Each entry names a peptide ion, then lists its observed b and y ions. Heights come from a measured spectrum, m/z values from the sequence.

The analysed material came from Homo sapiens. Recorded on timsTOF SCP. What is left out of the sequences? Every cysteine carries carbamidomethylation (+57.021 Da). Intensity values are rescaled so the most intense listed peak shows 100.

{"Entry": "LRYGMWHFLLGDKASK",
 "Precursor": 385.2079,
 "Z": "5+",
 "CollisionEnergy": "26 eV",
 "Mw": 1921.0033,
 "ms2": [[234.145,56,"y2"],[270.192,77,"b2"],[305.182,71,"y3"],[433.277,55,"y4"],[472.732,100,"b7(2+)"],[490.277,62,"b4"],[605.325,63,"y6"],[651.354,44,"y11(2+)"],[718.409,29,"y7"]]}

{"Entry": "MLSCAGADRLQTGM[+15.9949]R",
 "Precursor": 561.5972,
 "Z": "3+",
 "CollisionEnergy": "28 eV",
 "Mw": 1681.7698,
 "ms2": [[245.132,62,"b2"],[332.164,62,"b3"],[439.237,78,"y7(2+)"],[480.223,44,"y4"],[496.751,81,"y8(2+)"],[532.269,67,"y9(2+)"],[538.255,47,"b10(2+)"],[560.780,76,"y10(2+)"],[596.299,28,"y11(2+)"],[608.282,31,"y5"],[620.253,54,"b6"],[676.314,100,"y12(2+)"],[719.830,94,"y13(2+)"],[776.372,68,"y14(2+)"]]}

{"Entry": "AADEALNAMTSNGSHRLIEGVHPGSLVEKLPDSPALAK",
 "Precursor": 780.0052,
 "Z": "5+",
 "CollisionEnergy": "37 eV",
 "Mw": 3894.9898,
 "ms2": [[258.108,89,"b3"],[387.151,73,"b4"],[399.721,83,"y8(2+)"],[458.188,92,"b5"],[499.324,45,"y5"],[571.272,29,"b6"],[586.356,59,"y6"],[685.315,36,"b7"],[701.383,84,"y7"],[734.424,73,"y14(2+)"],[756.352,71,"b8"],[798.436,24,"y8"],[811.462,100,"y16(2+)"],[911.520,89,"y9"],[1039.615,30,"y10"]]}

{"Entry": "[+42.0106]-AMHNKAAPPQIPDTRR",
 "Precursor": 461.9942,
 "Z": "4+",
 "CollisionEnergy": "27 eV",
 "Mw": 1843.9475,
 "ms2": [[216.638,61,"y3(2+)"],[322.677,58,"y5(2+)"],[379.219,37,"y6(2+)"],[382.154,63,"b3"],[383.687,36,"b7(2+)"],[432.213,23,"b8(2+)"],[432.268,16,"y3"],[443.249,68,"y7(2+)"],[491.775,99,"y8(2+)"],[496.197,91,"b4"],[540.301,100,"y9(2+)"],[547.295,34,"y4"],[575.820,55,"y10(2+)"],[611.339,48,"y11(2+)"],[624.292,14,"b5"],[644.347,51,"y5"],[695.329,21,"b6"],[707.351,27,"b13(2+)"],[732.408,28,"y13(2+)"],[757.432,24,"y6"],[766.366,41,"b7"],[866.457,37,"y15(2+)"],[885.490,42,"y7"]]}

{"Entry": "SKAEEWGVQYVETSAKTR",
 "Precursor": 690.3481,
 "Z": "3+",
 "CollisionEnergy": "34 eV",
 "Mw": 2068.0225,
 "ms2": [[216.134,49,"b2"],[287.171,45,"b3"],[332.193,96,"y6(2+)"],[396.714,87,"y7(2+)"],[404.262,48,"y3"],[416.214,75,"b4"],[444.217,64,"b8(2+)"],[446.248,55,"y8(2+)"],[475.299,55,"y4"],[508.246,58,"b9(2+)"],[527.780,52,"y9(2+)"],[545.257,55,"b5"],[562.331,43,"y5"],[589.777,64,"b10(2+)"],[639.312,75,"b11(2+)"],[641.344,94,"y11(2+)"],[663.378,68,"y6"],[669.854,58,"y12(2+)"],[703.833,55,"b12(2+)"],[731.336,85,"b6"],[762.894,38,"y13(2+)"],[788.357,45,"b7"],[792.421,100,"y7"],[827.415,55,"y14(2+)"],[887.426,47,"b8"],[891.489,50,"y8"],[891.936,15,"y15(2+)"],[897.439,59,"b16(2+)"],[927.455,43,"y16(2+)"],[1015.484,38,"b9"],[1054.553,75,"y9"],[1178.548,10,"b10"],[1338.701,19,"y12"]]}

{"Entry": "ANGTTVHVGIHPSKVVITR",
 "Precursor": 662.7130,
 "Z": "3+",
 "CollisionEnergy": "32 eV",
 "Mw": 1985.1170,
 "ms2": [[341.169,49,"b7(2+)"],[344.156,45,"b4"],[389.251,38,"y3"],[450.287,100,"y8(2+)"],[488.319,51,"y4"],[518.817,45,"y9(2+)"],[544.286,33,"b11(2+)"],[587.388,98,"y5"],[603.870,34,"y11(2+)"],[636.328,24,"b13(2+)"],[653.404,56,"y12(2+)"],[681.331,16,"b7"],[700.376,26,"b14(2+)"],[715.482,55,"y6"],[721.933,65,"y13(2+)"],[749.910,45,"b15(2+)"],[771.467,23,"y14(2+)"],[780.400,28,"b8"],[799.444,36,"b16(2+)"],[802.515,26,"y7"],[821.991,32,"y15(2+)"],[837.421,30,"b9"],[872.515,30,"y16(2+)"],[899.567,57,"y8"],[901.026,26,"y17(2+)"],[906.510,34,"b18(2+)"],[950.505,7,"b10"],[1036.626,45,"y9"],[1087.564,43,"b11"],[1206.732,48,"y11"],[1305.800,24,"y12"]]}

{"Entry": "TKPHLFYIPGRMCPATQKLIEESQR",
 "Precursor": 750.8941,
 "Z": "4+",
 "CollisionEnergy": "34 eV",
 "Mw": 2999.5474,
 "ms2": [[230.150,100,"b2"],[362.711,70,"b6(2+)"],[390.210,64,"y3"],[501.783,57,"y8(2+)"],[519.252,87,"y4"],[577.346,65,"b5"],[648.295,84,"y5"],[724.414,65,"b6"],[761.379,84,"y6"],[874.463,42,"y7"],[887.477,48,"b7"],[952.477,53,"y16(2+)"],[1001.004,52,"y17(2+)"],[1002.558,25,"y8"],[1130.616,12,"y9"]]}